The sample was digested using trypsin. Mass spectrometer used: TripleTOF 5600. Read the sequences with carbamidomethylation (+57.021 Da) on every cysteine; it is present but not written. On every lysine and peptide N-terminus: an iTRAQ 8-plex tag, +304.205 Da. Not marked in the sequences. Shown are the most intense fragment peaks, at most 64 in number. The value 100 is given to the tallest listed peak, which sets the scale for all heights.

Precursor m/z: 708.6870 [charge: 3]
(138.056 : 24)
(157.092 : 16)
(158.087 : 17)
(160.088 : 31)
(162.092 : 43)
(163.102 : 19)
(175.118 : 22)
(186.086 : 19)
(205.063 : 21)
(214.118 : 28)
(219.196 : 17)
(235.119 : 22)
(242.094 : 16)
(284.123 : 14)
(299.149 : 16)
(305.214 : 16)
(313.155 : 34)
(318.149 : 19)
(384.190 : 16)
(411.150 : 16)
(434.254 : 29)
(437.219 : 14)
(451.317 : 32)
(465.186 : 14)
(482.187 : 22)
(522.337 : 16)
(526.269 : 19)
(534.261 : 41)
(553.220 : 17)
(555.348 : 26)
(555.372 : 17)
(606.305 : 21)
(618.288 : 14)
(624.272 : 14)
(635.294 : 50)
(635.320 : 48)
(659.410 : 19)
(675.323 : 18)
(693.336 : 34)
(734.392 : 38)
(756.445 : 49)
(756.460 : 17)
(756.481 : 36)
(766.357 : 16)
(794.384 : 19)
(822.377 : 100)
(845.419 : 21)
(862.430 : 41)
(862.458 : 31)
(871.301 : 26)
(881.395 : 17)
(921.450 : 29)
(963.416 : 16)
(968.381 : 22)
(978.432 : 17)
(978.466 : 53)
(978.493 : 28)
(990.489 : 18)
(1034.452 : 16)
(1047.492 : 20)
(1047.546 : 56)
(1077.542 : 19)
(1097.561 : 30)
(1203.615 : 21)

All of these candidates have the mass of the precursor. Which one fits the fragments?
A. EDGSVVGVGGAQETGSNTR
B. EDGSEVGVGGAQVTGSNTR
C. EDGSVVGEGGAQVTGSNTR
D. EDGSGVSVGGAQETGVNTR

B.

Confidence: very high, 99%
Ions assigned:
822.38 → b5+
978.47 → b7+
635.32 → y6+
862.43 → y8+
534.26 → y5+
734.39 → y7+
693.34 → b4+
434.25 → b1+
921.45 → b6+
214.12 → int(GVG)
175.12 → y1+
606.31 → b3+
845.42 → y8-NH3+
1203.62 → y13+
186.09 → int(GGA)
794.38 → a5+
1077.54 → b8+
990.49 → y10+
675.32 → b4-H2O+
305.21 → intact tag
618.29 → y6-NH3+